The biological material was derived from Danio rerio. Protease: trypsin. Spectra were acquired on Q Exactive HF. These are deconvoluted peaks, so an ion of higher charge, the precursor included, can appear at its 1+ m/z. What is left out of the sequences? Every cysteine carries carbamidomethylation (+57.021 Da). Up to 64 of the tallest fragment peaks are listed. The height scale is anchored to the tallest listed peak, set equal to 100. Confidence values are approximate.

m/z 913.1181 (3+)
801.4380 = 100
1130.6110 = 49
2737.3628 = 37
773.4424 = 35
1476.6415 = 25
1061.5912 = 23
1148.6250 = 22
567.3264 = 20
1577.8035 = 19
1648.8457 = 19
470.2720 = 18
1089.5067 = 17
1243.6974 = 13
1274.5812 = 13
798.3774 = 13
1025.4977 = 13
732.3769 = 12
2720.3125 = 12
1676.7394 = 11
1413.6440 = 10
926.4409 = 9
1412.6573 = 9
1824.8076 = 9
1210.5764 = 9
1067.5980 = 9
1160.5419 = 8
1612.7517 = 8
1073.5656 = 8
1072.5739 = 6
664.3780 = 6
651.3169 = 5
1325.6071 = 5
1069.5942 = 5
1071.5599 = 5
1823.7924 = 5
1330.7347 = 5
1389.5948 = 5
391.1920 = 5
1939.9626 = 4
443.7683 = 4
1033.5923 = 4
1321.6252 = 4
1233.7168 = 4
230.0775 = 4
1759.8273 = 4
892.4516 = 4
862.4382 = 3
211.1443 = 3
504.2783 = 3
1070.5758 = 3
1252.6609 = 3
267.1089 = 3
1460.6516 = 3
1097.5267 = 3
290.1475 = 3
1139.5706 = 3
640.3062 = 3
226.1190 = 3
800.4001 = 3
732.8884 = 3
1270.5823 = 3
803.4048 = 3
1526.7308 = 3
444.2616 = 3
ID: RIEAPPHIFSISDNAYQFM(ox)LTDR [99%]
Modified residues: oxidation on M19 | Calculated monoisotopic mass: 2736.3330 Da | Precursor error: -0.2 ppm | Share of listed intensity explained: 71% | Bond coverage: 17 of 22 | Precursor neutral mass: 2736.332 Da | Order taken from the database: R1-A4, I8-F9, D22-R23
Fragment ions: 801.4380 b7 | 1130.6110 b10-H2O | 773.4424 a7 | 1476.6415 y12 | 1061.5912 b9 | 1148.6250 b10 | 567.3264 b5 | 1577.8035 b14 | 1648.8457 b15 | 470.2720 b4 | 1089.5067 y8 | 1243.6974 b11-H2O | 1274.5812 y10 | 798.3774 y6 | 732.3769 b13^2+ | 1676.7394 y14 | 926.4409 y7 | 1160.5419 y9 | 1612.7517 y14-CH4SO | 664.3780 b6 | 651.3169 y5 | 1325.6071 y11-CH4SO | 1330.7347 b12-H2O | 1389.5948 y11 | 391.1920 y3 | 1939.9626 b17 | 1033.5923 a9 | 230.0775 int DN | 1759.8273 y15-CH4SO | 862.4382 y7-CH4SO | 504.2783 y4 | 290.1475 y2